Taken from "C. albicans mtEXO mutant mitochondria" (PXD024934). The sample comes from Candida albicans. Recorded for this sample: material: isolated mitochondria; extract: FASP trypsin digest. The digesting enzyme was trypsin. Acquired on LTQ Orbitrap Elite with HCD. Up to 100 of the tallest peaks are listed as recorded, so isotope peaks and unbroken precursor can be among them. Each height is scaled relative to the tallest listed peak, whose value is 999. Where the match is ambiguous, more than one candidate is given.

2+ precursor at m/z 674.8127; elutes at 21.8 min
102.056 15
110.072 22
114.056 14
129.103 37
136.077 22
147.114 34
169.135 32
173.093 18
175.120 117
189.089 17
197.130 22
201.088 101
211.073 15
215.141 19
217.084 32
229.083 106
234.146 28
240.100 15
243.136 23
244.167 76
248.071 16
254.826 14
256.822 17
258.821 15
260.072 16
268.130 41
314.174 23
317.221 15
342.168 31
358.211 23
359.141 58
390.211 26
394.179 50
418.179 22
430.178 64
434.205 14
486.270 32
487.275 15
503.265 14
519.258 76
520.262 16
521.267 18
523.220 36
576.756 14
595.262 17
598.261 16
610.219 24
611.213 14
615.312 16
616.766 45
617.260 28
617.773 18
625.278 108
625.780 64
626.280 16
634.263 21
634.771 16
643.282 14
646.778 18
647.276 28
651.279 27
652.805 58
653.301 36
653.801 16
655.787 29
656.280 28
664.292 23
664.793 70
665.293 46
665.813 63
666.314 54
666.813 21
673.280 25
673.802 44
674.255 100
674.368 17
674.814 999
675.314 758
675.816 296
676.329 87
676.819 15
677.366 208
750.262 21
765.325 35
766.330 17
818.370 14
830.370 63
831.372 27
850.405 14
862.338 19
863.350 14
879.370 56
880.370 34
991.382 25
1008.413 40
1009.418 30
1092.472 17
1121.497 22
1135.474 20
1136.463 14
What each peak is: y1 +R 175.120, y3 +QS 390.211, y4 +E 519.258, y10^2 576.756, y11^2 +P 625.278, b2 +VP 197.130, b8 830.370, y10-17 1135.474, y11-17^2 616.766, a2 169.135, p-18^2 665.813, p^2 674.814, E immonium 102.056, y4 isotope 520.262, y11^2 isotope 625.780, y11^2 2nd isotope 626.280, p-18^2 isotope 666.314, p-18^2 2nd isotope 666.813, p^2 isotope 675.314, p^2 2nd isotope 675.816, b8 isotope 831.372
Best candidate: VPPNTPSDEQSR + a sodium ion in place of a proton (+21.982 Da) (site open)
Estimated probability: 90%
Competing matches: nothing close
From protein: Acetyl-CoA hydrolase (ACH1, P83773); Organism: Candida albicans; Observed mass: 1347.611 Da